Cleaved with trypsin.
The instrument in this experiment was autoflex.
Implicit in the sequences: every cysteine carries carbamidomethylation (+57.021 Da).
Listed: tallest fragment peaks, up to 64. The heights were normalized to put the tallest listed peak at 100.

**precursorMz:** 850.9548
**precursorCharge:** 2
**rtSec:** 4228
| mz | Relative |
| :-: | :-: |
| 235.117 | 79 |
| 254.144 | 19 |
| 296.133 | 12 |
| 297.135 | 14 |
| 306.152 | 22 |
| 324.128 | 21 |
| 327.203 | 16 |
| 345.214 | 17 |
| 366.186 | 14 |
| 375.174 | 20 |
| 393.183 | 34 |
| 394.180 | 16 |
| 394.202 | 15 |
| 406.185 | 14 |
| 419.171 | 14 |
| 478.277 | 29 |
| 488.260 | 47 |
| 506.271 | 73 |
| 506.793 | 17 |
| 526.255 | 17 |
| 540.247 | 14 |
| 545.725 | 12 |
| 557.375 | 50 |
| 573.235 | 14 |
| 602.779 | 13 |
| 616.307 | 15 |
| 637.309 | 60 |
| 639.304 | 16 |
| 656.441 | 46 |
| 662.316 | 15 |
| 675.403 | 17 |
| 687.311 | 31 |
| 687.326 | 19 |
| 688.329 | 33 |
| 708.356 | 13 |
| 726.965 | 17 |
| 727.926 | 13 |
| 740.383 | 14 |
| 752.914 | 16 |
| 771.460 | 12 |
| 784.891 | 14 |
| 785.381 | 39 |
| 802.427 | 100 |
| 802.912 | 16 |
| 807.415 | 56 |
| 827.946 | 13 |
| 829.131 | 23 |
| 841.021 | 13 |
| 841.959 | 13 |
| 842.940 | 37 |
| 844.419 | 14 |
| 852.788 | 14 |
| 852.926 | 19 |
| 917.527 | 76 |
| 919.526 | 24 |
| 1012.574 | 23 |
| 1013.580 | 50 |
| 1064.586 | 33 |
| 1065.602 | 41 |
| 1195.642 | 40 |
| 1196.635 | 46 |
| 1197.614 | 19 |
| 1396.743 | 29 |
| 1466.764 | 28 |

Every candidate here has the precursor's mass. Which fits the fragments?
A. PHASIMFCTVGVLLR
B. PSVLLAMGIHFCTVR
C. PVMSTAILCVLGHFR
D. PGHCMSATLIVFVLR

Result: A, PHASIMFCTVGVLLR. For the b and y ions, the match counts are 12 for A, 1 for B, 1 for C and 1 for D.

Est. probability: 99%
Fragment matches:
802.427  y(14)++
235.117  b(2)
917.527  y(8)
506.271  b(5)
637.309  b(6)
557.375  y(5)
488.260  b(5)-H2O
1196.635  y(10) M+1
656.441  y(6)
1195.642  y(10)
393.183  b(4)
1064.586  y(9)
478.277  a(5)
1466.764  y(13)
306.152  b(3)
375.174  b(4)-H2O
841.959  precursor-H2O++
296.133  HAS internal